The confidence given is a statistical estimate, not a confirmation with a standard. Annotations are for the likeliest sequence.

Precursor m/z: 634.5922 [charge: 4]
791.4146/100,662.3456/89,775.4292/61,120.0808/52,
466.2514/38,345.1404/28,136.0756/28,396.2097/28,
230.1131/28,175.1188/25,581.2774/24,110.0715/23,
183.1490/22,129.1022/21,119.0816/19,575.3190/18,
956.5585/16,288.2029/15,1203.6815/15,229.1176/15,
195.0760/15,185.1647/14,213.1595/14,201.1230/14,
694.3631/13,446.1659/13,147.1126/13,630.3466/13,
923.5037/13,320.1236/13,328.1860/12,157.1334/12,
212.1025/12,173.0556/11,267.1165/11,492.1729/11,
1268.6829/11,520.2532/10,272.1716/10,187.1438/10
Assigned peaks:
y(7)	791.4146
y(4)	466.2514
b(3)	345.1404
y(7)^2	396.2097
b(2)	230.1131
y(1)	175.1188
y(5)	581.2774
Imm-H	110.0715
y(6)	694.3631
int. DIV	328.1860
b(2)-H2O	212.1025
int. PIDGH	520.2532
y(2)	272.1716
First choice: TQDIVVWPHVVAAQTVPIDGHPR
Certainty: 90%
Modifications: none; Chemical formula: C115H179N33O32; Monoisotopic mass: 2534.3394 Da; Intensity explained: 39%; Bond coverage: 8 of 22; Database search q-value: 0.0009; Precursor neutral mass: 2534.340 Da; Stretches of unproven order: T1-Q2, I4-V16, G20-H21

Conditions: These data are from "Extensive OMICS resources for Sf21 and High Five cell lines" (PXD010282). Organisms in this study: Spodoptera frugiperda and Trichoplusia ni. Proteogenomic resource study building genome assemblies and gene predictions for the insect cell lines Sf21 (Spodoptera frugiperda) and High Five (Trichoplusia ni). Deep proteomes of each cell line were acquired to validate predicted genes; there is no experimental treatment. The sample: strain: Sf21; material: cells; extract: tryptic peptides, high pH reversed-phase prefractionated; method: MaxQuant Andromeda peak list, HCD FTMS. Enzyme: trypsin. The software merged each recognised isotope cluster into one peak at charge 1.